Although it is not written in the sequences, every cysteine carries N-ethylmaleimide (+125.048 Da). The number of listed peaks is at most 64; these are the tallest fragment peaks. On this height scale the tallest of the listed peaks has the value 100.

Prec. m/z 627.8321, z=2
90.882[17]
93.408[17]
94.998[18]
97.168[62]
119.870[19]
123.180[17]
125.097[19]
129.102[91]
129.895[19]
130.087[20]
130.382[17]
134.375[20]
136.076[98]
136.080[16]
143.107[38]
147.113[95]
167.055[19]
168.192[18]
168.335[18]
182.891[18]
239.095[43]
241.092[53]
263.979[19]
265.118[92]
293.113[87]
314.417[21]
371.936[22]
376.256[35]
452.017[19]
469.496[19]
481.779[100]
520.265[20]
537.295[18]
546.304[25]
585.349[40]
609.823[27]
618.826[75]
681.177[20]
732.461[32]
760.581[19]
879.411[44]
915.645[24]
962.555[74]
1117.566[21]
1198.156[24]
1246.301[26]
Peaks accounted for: y1+ +K (147.113); y3+ +TK (376.256); y6+ +LKD (732.461); y8+ +TE (962.555); y8++ (481.779); y9++ +E (546.304); b2+ +YE (293.113); b7+ (879.411); y1-H2O+ (129.102); y1-NH3+ (130.087); y9-H2O++ (537.295); a2+ (265.118); precursor-H2O++ (618.826); immonium Y (136.076)
Rank 1: YETELKDTKK 99%
Modified residues: none | Explained intensity: 54% | Backbone bonds with an ion: 5 of 9 | Precursor neutral mass: 1253.650 Da | Order not fixed by the main ion series: T3-E4, L5-D7, T8-K9

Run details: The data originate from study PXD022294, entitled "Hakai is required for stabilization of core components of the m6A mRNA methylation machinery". Sample: Drosophila melanogaster. The sample was digested using trypsin. The instrument in this experiment was Q Exactive Plus; ions were fragmented by HCD.